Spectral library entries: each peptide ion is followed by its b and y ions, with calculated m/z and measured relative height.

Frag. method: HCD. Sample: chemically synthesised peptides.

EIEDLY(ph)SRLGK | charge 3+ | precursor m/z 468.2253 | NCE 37
147.11 22 <y1>
204.13 26 <y2>
243.13 6 <b2>
280.68 13 <y5++>
317.22 14 <y3>
402.19 52 <y6++>
458.74 55 <y7++>
473.32 17 <y4>
516.25 18 <y8++>
560.35 98 <y5>
580.77 3 <y9++>
803.38 100 <y6>
916.47 18 <y7>
1031.49 7 <y8>

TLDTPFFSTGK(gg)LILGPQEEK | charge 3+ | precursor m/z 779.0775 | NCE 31
147.11 5 <y1>
203.10 2 <y3++>
215.14 49 <b2>
276.16 5 <y2>
330.17 34 <b3>
400.71 2 <y7++>
405.20 6 <y3>
431.21 21 <b4>
533.26 3 <y4>
630.31 32 <y5>
634.86 3 <y10++>
655.32 3 <b11++>
663.37 2 <y11++>
687.33 100 <y6>
711.87 2 <b12++>
713.90 2 <y12++>
757.41 6 <y13++>
768.41 2 <b13++>
800.41 84 <y7>
822.40 5 <b7>
830.95 10 <y14++>
904.48 6 <y15++>
913.50 36 <y8>
953.01 76 <y16++>
1003.53 15 <y17++>
1026.58 25 <y9>
1061.05 19 <y18++>
1268.72 3 <y10>
1325.74 9 <y11>
1426.79 5 <y12>
1513.82 11 <y13>
1660.89 3 <y14>

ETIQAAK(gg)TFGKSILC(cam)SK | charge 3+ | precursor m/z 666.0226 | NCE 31
147.11 12 <y1>
231.10 16 <b2>
234.14 11 <y2>
394.18 16 <y3>
507.26 14 <y4>
570.81 5 <y10++>
620.34 4 <y5>
691.88 31 <y11++>
707.38 17 <y6>
727.40 53 <y12++>
762.91 100 <y13++>
826.94 47 <y14++>
881.96 5 <b15++>
883.49 22 <y15++>
892.49 14 <y8>
1039.56 11 <y9>
1140.61 15 <y10>

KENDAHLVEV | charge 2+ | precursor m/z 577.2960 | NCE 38
118.09 11 <y1>
247.13 5 <y2>
258.14 2 <b2>
348.16 100 <b6++>
404.70 21 <b7++>
454.24 3 <b8++>
487.21 10 <b4>
558.25 38 <b5>
695.31 91 <b6>
808.39 19 <b7>
907.46 4 <b8>

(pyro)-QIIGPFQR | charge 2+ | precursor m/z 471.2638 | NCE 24
175.12 6 <y1>
225.12 3 <b2>
274.15 29 <y4++>
302.66 27 <y5++>
303.18 9 <y2>
338.21 18 <b3>
359.21 50 <y6++>
395.23 7 <b4>
450.25 6 <y3>
547.30 35 <y4>
604.32 100 <y5>
717.40 8 <y6>

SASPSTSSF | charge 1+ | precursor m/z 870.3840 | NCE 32
159.08 10 <b2>
166.09 5 <y1>
246.11 15 <b3>
253.12 27 <y2>
340.15 7 <y3>
343.16 6 <b4>
430.19 6 <b5>
441.20 9 <y4>
528.23 5 <y5>
531.24 6 <b6>
618.27 4 <b7>
625.28 100 <y6>
705.30 2 <b8>
712.31 17 <y7>